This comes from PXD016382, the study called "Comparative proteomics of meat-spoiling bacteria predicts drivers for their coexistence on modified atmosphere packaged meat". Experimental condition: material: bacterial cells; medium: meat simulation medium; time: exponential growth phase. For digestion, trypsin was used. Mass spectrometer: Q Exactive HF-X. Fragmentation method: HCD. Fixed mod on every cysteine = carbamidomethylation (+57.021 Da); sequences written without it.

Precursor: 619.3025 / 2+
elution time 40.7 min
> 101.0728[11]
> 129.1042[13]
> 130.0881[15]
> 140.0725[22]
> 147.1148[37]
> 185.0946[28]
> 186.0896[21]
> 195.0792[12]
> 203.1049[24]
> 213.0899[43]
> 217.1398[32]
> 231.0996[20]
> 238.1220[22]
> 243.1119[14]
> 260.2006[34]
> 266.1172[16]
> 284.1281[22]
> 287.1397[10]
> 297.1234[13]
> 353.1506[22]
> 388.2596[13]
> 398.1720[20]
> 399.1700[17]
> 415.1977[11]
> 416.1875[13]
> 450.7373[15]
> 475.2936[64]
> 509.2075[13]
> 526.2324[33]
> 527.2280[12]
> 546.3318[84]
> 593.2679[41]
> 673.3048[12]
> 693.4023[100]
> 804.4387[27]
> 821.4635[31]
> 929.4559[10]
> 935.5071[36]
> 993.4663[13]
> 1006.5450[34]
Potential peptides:
#1 MLTDAIPSM[Oxidation]DK	0.90
PTMs: oxidation on M9 | Elemental formula: C51H88N12O19S2 | Calculated mass: 1236.5730 Da | Mass error: +14.1 ppm | Matched intensity: 14% | Bond coverage: 3 of 10 | Residues the ladder does not order: M1-L2, T3-I6, P7-D10
Explained peaks: 130.0881 = y1-NH3, 147.1148 = y1, 217.1398 = a2, 593.2679 = y5, 929.4559 = y9-CH4SO, 993.4663 = y9